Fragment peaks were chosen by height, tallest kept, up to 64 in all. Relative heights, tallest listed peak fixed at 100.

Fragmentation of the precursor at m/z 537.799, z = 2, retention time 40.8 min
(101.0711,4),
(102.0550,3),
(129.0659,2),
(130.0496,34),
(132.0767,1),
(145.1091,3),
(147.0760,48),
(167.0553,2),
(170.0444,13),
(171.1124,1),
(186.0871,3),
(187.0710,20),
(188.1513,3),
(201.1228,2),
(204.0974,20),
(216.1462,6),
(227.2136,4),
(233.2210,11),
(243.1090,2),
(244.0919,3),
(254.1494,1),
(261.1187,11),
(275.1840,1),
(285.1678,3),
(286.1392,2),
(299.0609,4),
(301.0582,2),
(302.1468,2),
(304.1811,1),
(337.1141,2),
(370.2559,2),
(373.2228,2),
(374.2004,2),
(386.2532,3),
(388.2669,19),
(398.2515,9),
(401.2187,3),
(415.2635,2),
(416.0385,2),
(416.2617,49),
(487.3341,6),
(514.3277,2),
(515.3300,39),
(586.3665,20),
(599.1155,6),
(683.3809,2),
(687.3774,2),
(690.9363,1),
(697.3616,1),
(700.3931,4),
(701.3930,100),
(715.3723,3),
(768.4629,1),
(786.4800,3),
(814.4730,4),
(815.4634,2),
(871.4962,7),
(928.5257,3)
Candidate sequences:
* [iTRAQ4plex]-ASIVADIGGQ [0.99]
Molecular formula: C43[13C]3H79N12[15N]O16
Calculated mass: 1073.5839 Da
Share of listed intensity explained: 84%
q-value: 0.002
Assignments: Imm-Q (101.0711); y1-H2O+ (129.0659); y1-NH3+ (130.0496); whole tag (145.1091); y1+ (147.0760); int(VA) (171.1124); y2-H2O+ (186.0871); y2-NH3+ (187.0710); a1+ (188.1513); int(SI) (201.1228); y2+ (204.0974); b1+ (216.1462); y3-H2O+ (243.1090); y3-NH3+ (244.0919); y3+ (261.1187); a2+ (275.1840); b2-H2O+ (285.1678); int(VAD) (286.1392); y4+ (374.2004); a3+ (388.2669); b3-H2O+ (398.2515); b3+ (416.2617); a4+ (487.3341); b4+ (515.3300); b5+ (586.3665); b6-H2O+ (683.3809); b6+ (701.3930); a7+ (786.4800); b7+ (814.4730); b8+ (871.4962); b9+ (928.5257)

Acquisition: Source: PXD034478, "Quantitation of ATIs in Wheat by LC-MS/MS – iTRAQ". The study covers Triticum aestivum and Triticum turgidum subsp. durum. Flour extracted with 50% 1-propanol/Tris/DTT (total extractable protein), acetone precipitation, trypsin digestion, iTRAQ 4-plex labelling, high-pH RP fractionation into 12 fractions, nanoLC on PepMap C18 with Q Exactive HF DDA. Sample conditions: material: wholemeal flour (grain); extract: total extractable protein (50% 1-propanol, Tris-HCl, DTT), tryptic peptides; itraq mix: control cultivar (114, 116) and ATI-silenced line (115, 117). Protease for the digest: trypsin. The data come from Q Exactive HF.